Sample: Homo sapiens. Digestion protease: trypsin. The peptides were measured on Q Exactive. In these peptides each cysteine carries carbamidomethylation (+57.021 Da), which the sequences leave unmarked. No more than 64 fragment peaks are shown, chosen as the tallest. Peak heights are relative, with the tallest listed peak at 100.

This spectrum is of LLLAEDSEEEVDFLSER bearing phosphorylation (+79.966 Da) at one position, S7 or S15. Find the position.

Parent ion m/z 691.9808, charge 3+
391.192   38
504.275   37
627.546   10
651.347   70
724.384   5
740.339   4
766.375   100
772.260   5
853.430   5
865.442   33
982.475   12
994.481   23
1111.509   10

Answer: S7 (LLLAEDS(ph)EEEVDFLSER). S7 accounts for y3 at 391.192, y5 at 651.347 and y6 at 766.375, which S15 cannot do.

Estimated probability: 0.99
Labelled peaks: 391.192 is y3, 504.275 is y4, 651.347 is y5, 724.384 is b7-H3PO4, 766.375 is y6, 853.430 is b8-H3PO4, 865.442 is y7, 982.475 is b9-H3PO4, 994.481 is y8, 1111.509 is b10-H3PO4